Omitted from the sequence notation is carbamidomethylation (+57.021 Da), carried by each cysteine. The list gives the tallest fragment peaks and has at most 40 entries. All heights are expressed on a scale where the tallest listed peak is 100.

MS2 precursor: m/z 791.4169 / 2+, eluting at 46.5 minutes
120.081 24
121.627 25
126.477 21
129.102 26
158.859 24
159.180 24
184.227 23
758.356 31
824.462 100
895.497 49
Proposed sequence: FFGPTHAPVPEIGGR
ID confidence: about even, 60%
Alternative assignments: something unlisted [about even, 40%]
Observed mass: 1580.819 Da
Peak labels: {"824.462": "y8", "895.497": "y9", "758.356": "b7", "120.081": "imm F"}

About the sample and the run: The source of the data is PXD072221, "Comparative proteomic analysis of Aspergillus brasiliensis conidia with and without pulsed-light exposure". The analysed material came from Aspergillus brasiliensis CBS 101740. Cleavage enzyme: trypsin. MS used: Q Exactive HF.